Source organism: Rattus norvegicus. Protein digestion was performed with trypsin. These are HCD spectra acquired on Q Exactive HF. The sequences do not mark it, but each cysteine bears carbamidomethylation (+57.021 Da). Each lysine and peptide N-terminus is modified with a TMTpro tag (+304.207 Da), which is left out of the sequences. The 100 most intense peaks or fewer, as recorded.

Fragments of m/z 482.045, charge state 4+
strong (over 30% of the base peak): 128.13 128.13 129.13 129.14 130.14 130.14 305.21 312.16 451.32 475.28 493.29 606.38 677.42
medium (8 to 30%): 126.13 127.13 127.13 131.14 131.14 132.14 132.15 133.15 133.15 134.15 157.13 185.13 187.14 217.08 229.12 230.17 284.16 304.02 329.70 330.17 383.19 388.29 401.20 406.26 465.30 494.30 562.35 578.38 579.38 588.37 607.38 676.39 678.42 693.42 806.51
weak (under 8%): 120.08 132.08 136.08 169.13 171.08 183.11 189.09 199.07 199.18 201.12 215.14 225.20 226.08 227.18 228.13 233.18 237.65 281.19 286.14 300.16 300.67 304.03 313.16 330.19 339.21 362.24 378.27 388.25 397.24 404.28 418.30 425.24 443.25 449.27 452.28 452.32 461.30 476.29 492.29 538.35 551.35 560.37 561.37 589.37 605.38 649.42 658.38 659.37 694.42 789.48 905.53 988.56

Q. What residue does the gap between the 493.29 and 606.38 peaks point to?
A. Gap of 113.09 observed, consistent with residue mass 113.08 for leucine or isoleucine (L/I).

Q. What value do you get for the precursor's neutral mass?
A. In daltons, 1924.151, from (m/z − 1.00728) × 4.

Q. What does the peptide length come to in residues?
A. 12 residues long.

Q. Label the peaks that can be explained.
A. 493.29 = b2, 451.32 = y1, 606.38 = b3, 677.42 = b4, 130.14 = reporter, 312.16 = IDT-H2O internal, 475.28 = b2-H2O, 129.13 = reporter, 128.13 = reporter, 129.14 = reporter, 128.13 = reporter, 130.14 = reporter, 305.21 = intact tag, 406.26 = b1, 127.13 = reporter, 133.15 = reporter, 134.15 = reporter, 578.38 = a3, 132.15 = reporter, 157.13 = IA-CO internal, 330.17 = IDT internal, 131.14 = reporter, 133.15 = reporter, 693.42 = y3, 217.08 = DT internal, 185.13 = IA internal, 132.14 = reporter, 562.35 = y2-NH3, 579.38 = y2, 126.13 = reporter, 229.12 = ID internal, 131.14 = reporter, 588.37 = b3-H2O, 187.14 = TI-CO internal, 678.42 = b4 isotope, 607.38 = b3 isotope, 465.30 = a2, 676.39 = y3-NH3, 494.30 = b2 isotope, 806.51 = y4, 401.20 = AIDT internal, 127.13 = reporter, 789.48 = y4-NH3, 452.32 = y1 isotope, 199.07 = DT-H2O internal, 189.09 = DT-CO internal, 215.14 = TI internal, 476.29 = b2-H2O isotope, 201.12 = SI internal, 199.18 = II-CO internal, 561.37 = y2-H2O, 300.16 = AID internal, 988.56 = b7-H2O, 228.13 = IN internal, 694.42 = y3 isotope, 905.53 = b6, 443.25 = IDTI internal, 649.42 = a4, 378.27 = a1, 183.11 = SI-H2O internal, 313.16 = IDT-H2O internal isotope, 227.18 = II internal

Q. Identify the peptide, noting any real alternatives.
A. TSIAIDTIINQK (99%)

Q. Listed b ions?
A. b1, b2, b3, b4 and b6.

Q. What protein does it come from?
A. ATP synthase F(1) complex subunit alpha, mitochondrial (Atp5f1a, P15999), residues 219 to 230; number of other genes with the same peptide: 1.

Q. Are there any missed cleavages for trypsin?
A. Count: 0.

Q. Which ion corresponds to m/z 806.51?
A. Peak m/z 806.51 -> y4: the last 4 residues (INQK), charge 1+.